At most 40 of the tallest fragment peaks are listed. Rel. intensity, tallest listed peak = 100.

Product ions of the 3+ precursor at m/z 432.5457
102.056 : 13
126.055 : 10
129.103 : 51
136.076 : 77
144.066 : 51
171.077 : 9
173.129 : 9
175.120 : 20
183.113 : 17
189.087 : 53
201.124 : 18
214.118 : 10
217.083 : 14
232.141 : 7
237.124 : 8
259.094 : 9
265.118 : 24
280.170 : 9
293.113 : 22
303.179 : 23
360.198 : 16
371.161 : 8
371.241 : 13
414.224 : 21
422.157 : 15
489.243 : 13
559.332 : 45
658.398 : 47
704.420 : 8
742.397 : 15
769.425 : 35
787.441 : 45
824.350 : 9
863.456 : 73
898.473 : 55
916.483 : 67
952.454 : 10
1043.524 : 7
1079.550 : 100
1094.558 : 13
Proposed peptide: DTYEEVKQAGR (0.99)
Mass error: -0.1 ppm
Explained intensity: 64%
Bonds covered: 8 of 10
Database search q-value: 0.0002
From protein: Ethanolamine-phosphate cytidylyltransferase (PCYT2, Q99447)
Location: 124-134
Stretches of unproven order: D1-T2, K7-Q8
Ion assignments: immonium E (102.056), immonium Y (136.076), y1 (175.120), a2 (189.087), b2 (217.083), y2 (232.141), internal TY-28 (237.124), internal EE (259.094), internal TY (265.118), y5^2+ (280.170), internal YE (293.113), y3 (303.179), internal YEE (422.157), y5 (559.332), y6 (658.398), y7-18 (769.425), y7 (787.441), y8-18 (898.473), y8 (916.483), y9 (1079.550)

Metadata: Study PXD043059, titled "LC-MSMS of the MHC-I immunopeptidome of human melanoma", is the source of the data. This one is from Homo sapiens. Conditions of this sample: extract: MHC class I immunoprecipitated peptides. The peptides were measured without protease digestion. The mass spectrometer was orbitrap.